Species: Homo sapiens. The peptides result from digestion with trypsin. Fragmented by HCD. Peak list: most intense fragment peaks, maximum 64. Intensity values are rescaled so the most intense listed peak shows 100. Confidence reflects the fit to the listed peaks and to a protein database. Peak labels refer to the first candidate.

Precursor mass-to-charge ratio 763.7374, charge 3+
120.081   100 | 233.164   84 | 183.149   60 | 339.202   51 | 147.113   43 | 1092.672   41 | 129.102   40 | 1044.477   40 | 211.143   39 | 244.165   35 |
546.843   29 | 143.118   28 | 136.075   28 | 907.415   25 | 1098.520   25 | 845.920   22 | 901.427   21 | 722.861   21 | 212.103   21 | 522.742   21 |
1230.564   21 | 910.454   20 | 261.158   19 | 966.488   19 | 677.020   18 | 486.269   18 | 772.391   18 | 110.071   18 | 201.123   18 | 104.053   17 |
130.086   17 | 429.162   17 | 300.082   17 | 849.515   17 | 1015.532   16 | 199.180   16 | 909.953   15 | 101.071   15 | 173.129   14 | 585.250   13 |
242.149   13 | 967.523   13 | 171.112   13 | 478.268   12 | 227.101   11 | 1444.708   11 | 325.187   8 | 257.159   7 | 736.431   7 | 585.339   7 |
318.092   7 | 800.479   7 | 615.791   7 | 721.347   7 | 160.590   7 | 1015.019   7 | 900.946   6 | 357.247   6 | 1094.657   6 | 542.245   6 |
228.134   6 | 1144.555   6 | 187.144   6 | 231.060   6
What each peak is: {"101.071": "imm. Q", "104.053": "imm. M", "110.071": "imm. H", "120.081": "imm. F", "129.102": "y1-H2O", "130.086": "y1-NH3", "147.113": "y1", "173.129": "int(VT-CO)", "183.149": "int(LP-CO)", "201.123": "int(VT)", "211.143": "int(LP)", "233.164": "a2", "242.149": "int(LQ)", "261.158": "b2", "339.202": "int(PLQ)", "478.268": "y4", "486.269": "int(PLQF)", "522.742": "y9²⁺", "585.339": "int(PLQFV)", "615.791": "y11²⁺", "677.020": "y18³⁺", "721.347": "y6", "722.861": "y13²⁺", "772.391": "y14²⁺", "845.920": "y15²⁺", "900.946": "y16-H2O²⁺", "901.427": "y16-NH3²⁺", "907.415": "y8", "909.953": "y16²⁺", "910.454": "y16²⁺ 13C", "966.488": "y17²⁺", "1015.019": "y18²⁺", "1044.477": "y9", "1230.564": "y11", "1444.708": "y13"}
Peptide: FLPLQFVTLSVHDAENMSLK [99%]
Precursor error: +1.3 ppm; Backbone bonds with an ion: 12 of 19; Source protein: Golgi-associated RAB2 interactor protein 2 (GARIN2, Q8N9W8); Location: 121-140; Order not fixed by the main ion series: F1-L2, T8-L9, S10-V11, D13-A14, E15-N16, M17-L19